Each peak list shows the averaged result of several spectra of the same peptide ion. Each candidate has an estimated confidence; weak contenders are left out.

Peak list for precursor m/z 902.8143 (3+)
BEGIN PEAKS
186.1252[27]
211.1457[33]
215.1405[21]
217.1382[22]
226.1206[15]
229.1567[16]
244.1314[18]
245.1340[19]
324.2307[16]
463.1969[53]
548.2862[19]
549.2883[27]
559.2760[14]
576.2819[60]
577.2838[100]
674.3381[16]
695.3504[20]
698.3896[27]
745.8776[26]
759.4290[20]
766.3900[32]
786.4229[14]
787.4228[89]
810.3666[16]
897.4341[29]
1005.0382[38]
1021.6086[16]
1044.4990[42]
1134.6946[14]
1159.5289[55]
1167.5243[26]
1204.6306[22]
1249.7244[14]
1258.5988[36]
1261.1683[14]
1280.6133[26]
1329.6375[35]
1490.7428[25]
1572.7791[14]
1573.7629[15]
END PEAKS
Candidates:
  GKLGENVPLLIDKAVDFMASSQAFR (prob. 99%)
Modifications: none; Explained intensity: 38%
What each peak is: 186.1252 is b2, 324.2307 is PLL internal, 695.3504 is y6, 698.3896 is b7, 766.3900 is y7, 897.4341 is y8, 1005.0382 is y18++, 1021.6086 is b10, 1044.4990 is y9, 1134.6946 is b11, 1159.5289 is y10, 1204.6306 is y22++, 1249.7244 is b12, 1258.5988 is y11, 1261.1683 is y23++, 1329.6375 is y12

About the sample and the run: This one is from Escherichia coli. The method of fragmentation was HCD.